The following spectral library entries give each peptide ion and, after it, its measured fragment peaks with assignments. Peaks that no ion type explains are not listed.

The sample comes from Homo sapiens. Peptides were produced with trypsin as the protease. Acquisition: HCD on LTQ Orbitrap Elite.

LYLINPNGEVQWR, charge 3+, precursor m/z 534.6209
136.076  100.0 imm Y | 158.093  10.6 y1-NH3+ | 159.093  12.4 imm W | 175.120  31.3 y1+ | 249.160  68.0 a2+ | 277.156  59.6 b2+
341.220  11.6 int(LIN) | 344.173  10.2 y2-NH3+ | 361.199  19.8 y2+ | 390.241  21.0 b3+ | 472.236  7.6 y3-NH3+ | 489.258  33.2 y3+
588.327  41.5 y4+ | 696.407  15.3 b6-H2O+ | 774.391  30.6 y6+ | 871.407  6.7 y7-NH3+ | 888.438  10.8 y7+ | 967.478  9.5 y8-H2O+
985.489  7.3 y8+
P(correct): 0.99

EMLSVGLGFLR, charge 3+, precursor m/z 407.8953
120.081  43.1 imm F | 143.118  16.1 int(GL-CO) | 158.093  9.6 y1-NH3+ | 159.113  15.5 int(SV-CO) | 171.114  4.9 int(GL) | 173.129  5.3 int(LS-CO)
175.119  37.6 y1+ | 177.103  21.0 int(GF-CO) | 183.113  9.5 int(LS-H2O) | 187.108  6.7 int(SV) | 201.124  7.2 int(LS) | 205.097  7.3 int(GF)
226.119  2.0 int(SVG-H2O) | 233.096  13.1 a2+ | 243.080  4.8 b2-H2O+ | 244.131  3.4 int(SVG) | 261.091  14.6 b2+ | 271.177  19.1 y2-NH3+
288.203  33.5 y2+ | 318.182  3.5 int(LGF) | 356.164  8.0 b3-H2O+ | 357.214  1.7 int(LSVG) | 435.272  14.3 y3+ | 443.197  9.1 b4-H2O+
461.205  2.0 b4+ | 475.268  7.6 y4-NH3+ | 492.294  100.0 y4+ | 605.379  9.8 y5+ | 662.399  24.5 y6+ | 761.470  3.3 y7+
848.498  3.5 y8+
P(correct): 0.99

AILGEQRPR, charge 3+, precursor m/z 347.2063
157.134  68.7 a2+ | 158.093  6.6 y1-NH3+ | 159.077  4.6 int(GE-CO) | 171.113  5.7 int(LG) | 175.120  34.9 y1+ | 185.129  9.5 b2+
187.072  4.3 int(GE) | 255.146  5.3 y2-NH3+ | 270.157  4.0 y4-NH3++ | 272.173  20.0 y2+ | 278.670  28.6 y4++ | 371.702  33.2 y6++
411.250  5.7 y3-NH3+ | 419.732  6.2 y7-NH3++ | 428.244  100.0 y7++ | 484.787  5.0 y8++ | 539.306  10.4 y4-NH3+ | 668.350  5.7 y5-NH3+
725.371  29.3 y6-NH3+ | 742.396  5.8 y6+
P(correct): 0.99

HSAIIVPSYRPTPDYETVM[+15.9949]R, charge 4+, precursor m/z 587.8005
136.076  63.5 imm Y | 157.097  8.0 int(PS-CO) | 175.120  26.4 y1+ | 185.093  10.7 int(PS) | 213.087  10.2 int(PD) | 225.099  48.7 b2+
258.157  7.6 y2-CH4SO+ | 272.160  6.6 int(SAI) | 278.126  9.8 b3-H2O+ | 296.136  36.7 b3+ | 322.156  8.9 y2+ | 357.224  9.9 y3-CH4SO+
381.225  20.3 a4+ | 391.209  10.4 b4-H2O+ | 409.220  96.0 b4+ | 421.224  12.0 y3+ | 458.274  43.1 y4-CH4SO+ | 494.310  17.7 a5+
504.266  8.4 y4-H2O+ | 504.291  8.8 b5-H2O+ | 522.309  80.3 b5+ | 603.367  6.0 b6-H2O+ | 621.374  16.1 b6+ | 651.312  11.0 y5+
702.364  7.6 int(PSYRPT) | 750.379  21.5 y6-CH4SO+ | 783.883  22.7 y13-CH4SO++ | 814.376  8.7 y6+ | 815.884  10.9 y13++ | 832.408  100.0 y14-CH4SO++
855.400  7.1 y14-H2O++ | 855.902  8.2 y14-NH3++ | 864.408  26.8 y14++ | 1160.558  14.6 y10-CH4SO+ | 1206.542  7.0 y10-H2O+
P(correct): 0.99